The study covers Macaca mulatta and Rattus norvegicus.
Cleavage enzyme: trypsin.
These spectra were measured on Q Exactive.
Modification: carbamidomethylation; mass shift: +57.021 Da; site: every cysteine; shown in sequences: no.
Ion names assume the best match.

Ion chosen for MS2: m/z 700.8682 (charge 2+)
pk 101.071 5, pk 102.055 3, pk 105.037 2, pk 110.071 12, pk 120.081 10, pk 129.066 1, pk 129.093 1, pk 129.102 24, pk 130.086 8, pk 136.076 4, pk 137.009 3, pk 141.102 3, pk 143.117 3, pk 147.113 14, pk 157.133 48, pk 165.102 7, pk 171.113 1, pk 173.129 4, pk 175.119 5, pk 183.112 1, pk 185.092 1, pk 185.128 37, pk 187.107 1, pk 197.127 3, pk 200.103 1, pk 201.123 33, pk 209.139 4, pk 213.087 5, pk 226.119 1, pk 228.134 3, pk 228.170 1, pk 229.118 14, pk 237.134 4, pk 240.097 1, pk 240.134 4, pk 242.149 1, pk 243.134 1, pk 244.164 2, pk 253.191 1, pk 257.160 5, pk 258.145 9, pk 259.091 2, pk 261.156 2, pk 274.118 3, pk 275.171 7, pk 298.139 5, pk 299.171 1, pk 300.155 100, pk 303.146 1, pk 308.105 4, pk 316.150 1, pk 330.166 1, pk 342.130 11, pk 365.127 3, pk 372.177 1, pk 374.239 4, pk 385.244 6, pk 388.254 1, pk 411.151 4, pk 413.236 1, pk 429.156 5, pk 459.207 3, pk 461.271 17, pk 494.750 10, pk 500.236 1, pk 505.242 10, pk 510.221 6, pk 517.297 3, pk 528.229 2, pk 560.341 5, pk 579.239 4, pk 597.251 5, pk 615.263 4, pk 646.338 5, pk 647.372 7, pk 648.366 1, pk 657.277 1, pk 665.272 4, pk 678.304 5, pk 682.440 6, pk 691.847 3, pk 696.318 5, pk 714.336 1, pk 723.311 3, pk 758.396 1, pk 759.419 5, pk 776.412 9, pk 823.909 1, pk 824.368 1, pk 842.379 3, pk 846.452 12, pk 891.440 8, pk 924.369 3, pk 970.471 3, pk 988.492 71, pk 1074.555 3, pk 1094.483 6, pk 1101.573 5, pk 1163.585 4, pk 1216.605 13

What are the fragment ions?
300.155 b3+ | 988.492 y9+ | 157.133 a2+ | 185.128 b2+ | 201.123 int ID-CO | 129.102 y1-H2O+ | 461.271 y4+ | 147.113 y1+ | 229.118 int ID | 1216.605 y11+ | 342.130 int PDE | 494.750 y9++ | 776.412 y7+ | 258.145 y2-NH3+ | 891.440 y8+ | 130.086 y1-NH3+ | 275.171 y2+ | 647.372 y6+ | 385.244 a4+ | 101.071 immonium Q | 560.341 y5+ | 257.160 y2-H2O+ | 213.087 int PD | 298.139 int ESV-H2O | 1101.573 y10+ | 374.239 y3+ | 615.263 int PDESVS | 102.055 immonium E | 228.134 int VQ | 528.229 int PDESV | 758.396 y7-H2O+ | 185.092 int PD-CO | 187.107 int SV | 316.150 int ESV | 413.236 b4+

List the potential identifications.
1) AIDLPDESVSVQK	99%

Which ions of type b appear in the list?
b2, b3 and b4.

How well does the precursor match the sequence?
The theoretical value, m/z 700.8670, yields a relative error of +1.7 ppm.

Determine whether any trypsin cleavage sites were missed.
Zero missed sites.